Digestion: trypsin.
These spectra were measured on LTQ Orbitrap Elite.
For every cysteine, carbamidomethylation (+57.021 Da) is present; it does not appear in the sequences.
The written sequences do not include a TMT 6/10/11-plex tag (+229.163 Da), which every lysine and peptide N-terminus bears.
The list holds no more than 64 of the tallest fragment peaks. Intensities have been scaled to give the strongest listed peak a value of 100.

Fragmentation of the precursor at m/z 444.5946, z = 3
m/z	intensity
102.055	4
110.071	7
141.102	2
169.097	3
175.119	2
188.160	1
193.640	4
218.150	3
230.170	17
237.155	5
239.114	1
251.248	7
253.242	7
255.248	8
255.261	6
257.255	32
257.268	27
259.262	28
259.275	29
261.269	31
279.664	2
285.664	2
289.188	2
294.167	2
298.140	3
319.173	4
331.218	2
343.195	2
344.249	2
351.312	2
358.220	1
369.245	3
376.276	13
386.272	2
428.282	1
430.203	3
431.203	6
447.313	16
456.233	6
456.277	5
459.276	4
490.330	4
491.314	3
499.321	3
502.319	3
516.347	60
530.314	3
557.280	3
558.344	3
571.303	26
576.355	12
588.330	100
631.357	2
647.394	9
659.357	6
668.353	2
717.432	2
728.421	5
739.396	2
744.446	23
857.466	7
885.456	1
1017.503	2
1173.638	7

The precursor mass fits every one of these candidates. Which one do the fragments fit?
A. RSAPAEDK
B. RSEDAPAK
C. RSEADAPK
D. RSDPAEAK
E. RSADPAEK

D fits best.

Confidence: 0.99
Fragment assignments:
- y1, 376.276
- y2, 447.313
- y3, 576.355
- y4, 647.394
- y5, 744.446
- b1, 386.272
- b1 2+, 193.640
- b2 2+, 237.155
- b3, 588.330
- b4 2+, 343.195
- b6, 885.456
- y3-H2O, 558.344
- b2-NH3, 456.277
- b3-NH3, 571.303
- b3-H2O 2+, 285.664
- b4-NH3, 668.353
- b5-NH3, 739.396
- a6, 857.466
- internal PAE, 298.140
- Imm-E, 102.055
- tag ion, 230.170